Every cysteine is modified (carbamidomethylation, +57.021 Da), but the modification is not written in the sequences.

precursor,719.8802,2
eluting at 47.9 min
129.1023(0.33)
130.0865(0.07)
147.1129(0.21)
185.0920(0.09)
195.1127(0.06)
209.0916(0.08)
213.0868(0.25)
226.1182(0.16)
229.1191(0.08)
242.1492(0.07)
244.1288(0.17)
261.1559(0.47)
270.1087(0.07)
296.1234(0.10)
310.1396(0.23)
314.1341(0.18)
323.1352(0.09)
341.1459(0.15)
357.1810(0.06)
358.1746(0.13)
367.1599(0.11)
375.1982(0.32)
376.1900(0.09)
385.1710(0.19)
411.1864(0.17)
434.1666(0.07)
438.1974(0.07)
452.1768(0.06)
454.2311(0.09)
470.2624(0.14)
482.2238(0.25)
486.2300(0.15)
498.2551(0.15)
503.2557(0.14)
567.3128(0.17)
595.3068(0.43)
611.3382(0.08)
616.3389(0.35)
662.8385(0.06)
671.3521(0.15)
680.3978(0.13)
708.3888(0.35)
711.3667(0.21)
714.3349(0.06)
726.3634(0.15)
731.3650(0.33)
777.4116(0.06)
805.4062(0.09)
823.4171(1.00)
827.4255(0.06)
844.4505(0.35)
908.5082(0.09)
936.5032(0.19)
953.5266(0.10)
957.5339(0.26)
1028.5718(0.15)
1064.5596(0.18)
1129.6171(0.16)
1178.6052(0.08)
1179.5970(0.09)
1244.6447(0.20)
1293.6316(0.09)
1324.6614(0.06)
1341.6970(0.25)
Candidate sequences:
* PPDTALLDLQNNK	99%
Elemental formula: C62H103N17O22
Calculated monoisotopic mass: 1437.7464 Da
Error: -0.4 ppm
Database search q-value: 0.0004
Protein: Decorin (DCN, P21793)
Protein positions: 81-93
Neutral mass: 1437.746 Da
Peak identities: y1-H2O (129.1023) | y1-NH3 (130.0865) | y1 (147.1129) | int. PD-CO (185.0920) | b2 (195.1127) | int. PD (213.0868) | int. LD (229.1191) | int. LQ (242.1492) | y2-NH3 (244.1288) | y2 (261.1559) | int. PDT-H2O (296.1234) | b3 (310.1396) | int. PDT (314.1341) | y6-H2O^2 (357.1810) | y3-NH3 (358.1746) | y3 (375.1982) | int. PDTA (385.1710) | b4 (411.1864) | a5 (454.2311) | y8-H2O^2 (470.2624) | b5 (482.2238) | y4-NH3 (486.2300) | int. PDTAL (498.2551) | y4 (503.2557) | a6 (567.3128) | b6 (595.3068) | int. PDTALL (611.3382) | y5 (616.3389) | y12-NH3^2 (662.8385) | y12^2 (671.3521) | a7 (680.3978) | b7 (708.3888) | prec-NH3^2 (711.3667) | y6-NH3 (714.3349) | y6 (731.3650) | b8-H2O (805.4062) | b8 (823.4171) | y7-NH3 (827.4255) | y7 (844.4505) | a9 (908.5082) | b9 (936.5032) | y8 (957.5339) | y9 (1028.5718) | b10 (1064.5596) | y10 (1129.6171) | b11 (1178.6052) | y11 (1244.6447) | y12-NH3 (1324.6614) | y12 (1341.6970)

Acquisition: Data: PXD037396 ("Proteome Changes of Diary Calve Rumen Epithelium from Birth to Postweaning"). Organism of origin: Bos taurus. Rumen epithelium ground in liquid nitrogen, lysed in urea buffer, reduced, alkylated, acetone precipitated, trypsin digested and C18 desalted. Label-free nanoLC-MS/MS on a C18 column with a Q Exactive HF, data-dependent top-40 HCD. Sample conditions: strain: Holstein; material: rumen epithelium. Peptides were generated by digestion with trypsin. Note that the data were acquired on Q Exactive HF with HCD fragmentation.